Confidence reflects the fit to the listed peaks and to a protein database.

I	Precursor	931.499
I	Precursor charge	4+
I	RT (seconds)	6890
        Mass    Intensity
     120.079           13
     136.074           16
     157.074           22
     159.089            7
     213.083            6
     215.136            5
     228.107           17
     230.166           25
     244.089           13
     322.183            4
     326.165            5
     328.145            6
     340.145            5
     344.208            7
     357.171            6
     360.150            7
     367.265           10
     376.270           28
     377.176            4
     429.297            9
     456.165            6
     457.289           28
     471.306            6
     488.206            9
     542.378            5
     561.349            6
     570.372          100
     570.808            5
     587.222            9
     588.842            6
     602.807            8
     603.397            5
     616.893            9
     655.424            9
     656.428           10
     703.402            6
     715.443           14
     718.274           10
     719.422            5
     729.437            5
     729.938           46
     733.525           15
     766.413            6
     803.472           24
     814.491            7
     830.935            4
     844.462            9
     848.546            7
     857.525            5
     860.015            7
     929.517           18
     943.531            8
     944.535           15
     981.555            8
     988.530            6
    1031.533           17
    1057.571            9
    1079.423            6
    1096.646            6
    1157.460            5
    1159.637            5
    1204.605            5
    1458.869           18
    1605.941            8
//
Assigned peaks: 120.08 immonium F | 215.14 internal-TI | 230.17 cleaved tag | 244.09 internal-DQ | 328.15 internal-PET | 344.21 b1 | 357.17 internal-LNE | 360.15 internal-PFD | 367.27 y2²⁺ | 376.27 y1 | 429.30 a2 | 457.29 b2 | 488.21 internal-PFDQ | 542.38 a3 | 570.37 b3 | 616.89 y6²⁺ | 729.94 y8²⁺ | 733.53 y2 | 803.47 y9²⁺ | 814.49 b5 | 848.55 y3 | 860.02 y10²⁺ | 929.52 b6 | 981.56 y12²⁺ | 1057.57 b7 | 1204.61 b8 | 1458.87 y8 | 1605.94 y9
Sequence: [TMT6plex]-NIIPFDQM[Oxidation]TIDDLNEIFPETK[Acetyl]LDK[TMT6plex]K[TMT6plex]
Certainty: probable
Other candidates: nothing close
Molecular formula: C160[13C]12H275N34[15N]3O51S; Theoretical neutral mass: 3722.0097 Da; Matched intensity: 61%; Source protein: ATP synthase peripheral stalk subunit d, mitochondrial (Atp5pd, Q9DCX2); Protein's organism: Mus musculus

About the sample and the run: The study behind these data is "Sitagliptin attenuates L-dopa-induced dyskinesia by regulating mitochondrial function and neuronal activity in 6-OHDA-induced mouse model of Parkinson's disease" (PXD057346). The specimen is from Mus musculus. Sample details: run type: fraction series; material: striatum; mixed conditions: vehicle + L-dopa and sitagliptin + L-dopa; fraction: fraction 09. Cleavage enzyme: trypsin. How were the spectra acquired? On Orbitrap Exploris 240, using HCD.